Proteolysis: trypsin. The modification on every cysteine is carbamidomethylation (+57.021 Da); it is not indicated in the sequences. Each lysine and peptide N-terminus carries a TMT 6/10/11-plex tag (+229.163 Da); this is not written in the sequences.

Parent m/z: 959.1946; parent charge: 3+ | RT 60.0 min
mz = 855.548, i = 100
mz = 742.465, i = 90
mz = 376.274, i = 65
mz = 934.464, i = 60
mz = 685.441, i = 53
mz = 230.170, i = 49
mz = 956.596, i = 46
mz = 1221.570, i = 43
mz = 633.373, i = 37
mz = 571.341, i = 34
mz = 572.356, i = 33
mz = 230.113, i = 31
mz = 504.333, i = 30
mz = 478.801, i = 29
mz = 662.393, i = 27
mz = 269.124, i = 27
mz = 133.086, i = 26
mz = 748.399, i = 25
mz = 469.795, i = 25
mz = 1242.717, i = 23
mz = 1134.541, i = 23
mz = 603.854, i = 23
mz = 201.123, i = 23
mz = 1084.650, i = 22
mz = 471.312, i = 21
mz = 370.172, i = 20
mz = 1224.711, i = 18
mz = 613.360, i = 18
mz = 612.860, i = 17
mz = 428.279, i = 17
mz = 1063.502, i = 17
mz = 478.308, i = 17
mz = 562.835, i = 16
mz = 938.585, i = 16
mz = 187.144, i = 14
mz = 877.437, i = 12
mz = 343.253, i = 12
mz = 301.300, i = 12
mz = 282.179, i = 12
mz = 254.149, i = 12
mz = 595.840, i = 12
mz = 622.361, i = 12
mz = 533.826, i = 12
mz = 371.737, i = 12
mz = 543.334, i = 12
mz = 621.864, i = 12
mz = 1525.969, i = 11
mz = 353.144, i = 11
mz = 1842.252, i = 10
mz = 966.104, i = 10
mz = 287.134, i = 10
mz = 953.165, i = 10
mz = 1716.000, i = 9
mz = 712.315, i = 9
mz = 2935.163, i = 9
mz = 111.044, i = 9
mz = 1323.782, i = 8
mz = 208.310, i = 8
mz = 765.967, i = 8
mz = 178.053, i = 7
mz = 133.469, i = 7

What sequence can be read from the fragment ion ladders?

Precursor neutral mass is 2874.562 Da (m/z 959.1946, charge state 3+).

The y ladder begins at 19.018 (water plus a proton) and is read from the C-terminus:
y1 376.274: +357.256 = K(+229.16)
y2 504.333: +128.059 = Q
y3 633.373: +129.040 = E
y4 748.399: +115.026 = D
y5 877.437: +129.038 = E
y6 934.464: +57.027 = G
y7 1063.502: +129.038 = E
y8 1134.541: +71.039 = A
y9 1221.570: +87.029 = S
Last y ion to MH+: 1654.00 = a gap (residues unknown)

b series read N-terminus first; origin at a proton (1.007):
b1 343.253: +342.246 = L/I with the terminal +229.16
b2 471.312: +128.059 = Q
b3 572.356: +101.044 = T
b4 685.441: +113.085 = L/I
b5 742.465: +57.024 = G
b6 855.548: +113.083 = L/I
b7 956.596: +101.048 = T
b8 1084.650: +128.054 = Q
b10 1242.717: +158.067 = possibly A + S, or G + T (order not shown)

Between the cleavages of b 1242.717 and y 1221.570, by the precursor mass: 412.29 = a gap (residues unknown)

The steps fix LQTLGLTQ[gap 158.067][gap 412.29]SAEGEDEQK, where a mass stands for residues that they leave open. Read L as L or I.

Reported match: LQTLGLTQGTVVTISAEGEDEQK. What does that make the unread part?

158.067: GT, 158.069 by calculation
412.29: VVTI, 412.269 by calculation
Peptide mass: 2874.559 Da (calculated).

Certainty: confident
Ions assigned: b6 855.548, b5 742.465, y1 376.274, y6 934.464, b4 685.441, cleaved tag 230.170, b7 956.596, y9 1221.570, y3 633.373, b3 572.356, int. QT 230.113, y2 504.333, int. TQG-H2O 269.124, y4 748.399, b10 1242.717, y8 1134.541, int. TV 201.123, b8 1084.650, b2 471.312, b10-H2O 1224.711, y7 1063.502, b7-H2O 938.585, y5 877.437, b1 343.253, int. TQG 287.134, b11-H2O 1323.782